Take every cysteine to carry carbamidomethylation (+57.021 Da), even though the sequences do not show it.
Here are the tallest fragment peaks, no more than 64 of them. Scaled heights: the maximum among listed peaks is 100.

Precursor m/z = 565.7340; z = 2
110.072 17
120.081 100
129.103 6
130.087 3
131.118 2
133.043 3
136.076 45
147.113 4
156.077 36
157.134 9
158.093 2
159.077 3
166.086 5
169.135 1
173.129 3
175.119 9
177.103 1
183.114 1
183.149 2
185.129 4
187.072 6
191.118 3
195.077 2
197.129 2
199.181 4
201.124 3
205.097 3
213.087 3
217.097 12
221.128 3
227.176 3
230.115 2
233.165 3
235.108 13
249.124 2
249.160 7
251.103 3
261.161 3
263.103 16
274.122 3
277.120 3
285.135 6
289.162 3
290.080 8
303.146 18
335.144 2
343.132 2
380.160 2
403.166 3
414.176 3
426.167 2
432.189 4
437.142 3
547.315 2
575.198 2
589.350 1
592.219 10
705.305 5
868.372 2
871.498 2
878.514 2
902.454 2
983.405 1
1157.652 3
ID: FDYLCEFH [99%]
Chemical formula: C53H67N11O15S
Calculated mass: 1129.4539 Da
Backbone bonds with an ion: 7 of 7
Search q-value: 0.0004
Order taken from the database: none
Labelled peaks: y1 156.077; y2 303.146; y3 432.189; y4 592.219; y5 705.305; y6 868.372; y7 983.405; b2 263.103; b3 426.167; y2-H2O 285.135; y3-H2O 414.176; a2 235.108; internal EF-CO 249.124; internal LC 274.122; internal EF 277.120; internal CE 290.080; internal LCE 403.166; Imm-H 110.072; Imm-F 120.081; Imm-C(cam) 133.043; Imm-Y 136.076

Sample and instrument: Species listed for the study: Spodoptera frugiperda and Trichoplusia ni. Conditions of this sample: strain: Sf21; material: cells; extract: tryptic peptides, high pH reversed-phase prefractionated; method: MaxQuant Andromeda peak list, HCD FTMS. enzyme=trypsin. Multiply charged fragments may be listed at their singly charged m/z, since the data were charge-deconvoluted.